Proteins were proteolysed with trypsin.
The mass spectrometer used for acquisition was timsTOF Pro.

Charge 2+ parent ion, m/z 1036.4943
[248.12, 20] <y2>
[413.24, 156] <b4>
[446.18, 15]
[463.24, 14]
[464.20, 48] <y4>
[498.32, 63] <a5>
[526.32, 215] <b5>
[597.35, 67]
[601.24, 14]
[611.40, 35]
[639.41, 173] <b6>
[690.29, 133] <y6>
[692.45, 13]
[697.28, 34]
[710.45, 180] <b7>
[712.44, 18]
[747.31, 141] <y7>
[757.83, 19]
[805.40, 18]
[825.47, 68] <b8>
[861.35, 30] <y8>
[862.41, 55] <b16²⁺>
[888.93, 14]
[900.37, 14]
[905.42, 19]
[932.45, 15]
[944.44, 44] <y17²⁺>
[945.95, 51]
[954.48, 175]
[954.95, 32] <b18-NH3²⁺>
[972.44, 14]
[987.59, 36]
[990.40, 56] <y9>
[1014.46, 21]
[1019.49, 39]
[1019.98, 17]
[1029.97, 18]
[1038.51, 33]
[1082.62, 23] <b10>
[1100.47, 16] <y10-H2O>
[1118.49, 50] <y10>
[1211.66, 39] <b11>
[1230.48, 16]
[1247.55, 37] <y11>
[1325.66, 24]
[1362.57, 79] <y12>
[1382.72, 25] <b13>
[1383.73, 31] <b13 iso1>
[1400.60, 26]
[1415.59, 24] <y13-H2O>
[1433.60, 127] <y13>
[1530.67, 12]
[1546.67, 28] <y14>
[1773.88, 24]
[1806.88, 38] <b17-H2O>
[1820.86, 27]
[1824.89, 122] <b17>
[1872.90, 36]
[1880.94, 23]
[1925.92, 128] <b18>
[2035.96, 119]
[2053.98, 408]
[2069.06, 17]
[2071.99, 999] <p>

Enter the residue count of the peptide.
19 amino acid residues.

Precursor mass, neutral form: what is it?
Neutral mass = 2 × (m/z − 1.00728) = 2070.974 Da.

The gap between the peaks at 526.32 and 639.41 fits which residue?
The interval measures 113.09 and matches leucine or isoleucine (L/I), residue mass 113.08.

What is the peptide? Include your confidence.
ALLDILADEKENGPEDTTQ (near certain, 99%)

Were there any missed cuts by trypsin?
1 in total, after K10.